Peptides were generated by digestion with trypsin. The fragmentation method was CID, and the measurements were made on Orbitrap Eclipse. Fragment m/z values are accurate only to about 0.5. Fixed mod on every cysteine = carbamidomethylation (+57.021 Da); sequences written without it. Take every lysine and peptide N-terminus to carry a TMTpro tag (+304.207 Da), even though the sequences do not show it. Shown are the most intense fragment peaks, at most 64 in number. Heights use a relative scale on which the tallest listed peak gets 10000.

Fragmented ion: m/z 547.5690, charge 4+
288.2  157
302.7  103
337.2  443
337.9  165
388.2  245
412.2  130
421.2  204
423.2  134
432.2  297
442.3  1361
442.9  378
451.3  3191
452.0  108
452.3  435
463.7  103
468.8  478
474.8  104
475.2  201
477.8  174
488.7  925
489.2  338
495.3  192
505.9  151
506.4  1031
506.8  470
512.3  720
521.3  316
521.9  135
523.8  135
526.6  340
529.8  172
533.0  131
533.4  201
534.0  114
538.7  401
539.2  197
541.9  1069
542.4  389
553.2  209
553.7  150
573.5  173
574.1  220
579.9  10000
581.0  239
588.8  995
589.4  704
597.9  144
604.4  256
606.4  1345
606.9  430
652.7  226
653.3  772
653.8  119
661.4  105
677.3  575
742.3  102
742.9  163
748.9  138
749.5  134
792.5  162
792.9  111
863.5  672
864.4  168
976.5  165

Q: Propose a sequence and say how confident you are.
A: NNASGDIEAQKK
Estimated confidence: confident, 99%

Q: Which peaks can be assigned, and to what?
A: y1 (451.3), y3(2+) (506.4), y4(2+) (541.9), y5(2+) (606.4), b2 (533.4), b3 (604.4), b6 (863.5), b6(2+) (432.2), b7(2+) (488.7), b9(2+) (588.8), b9-H2O(2+) (579.9), y2(2+) or y6(3+) (442.3), b6 iso1 (864.4)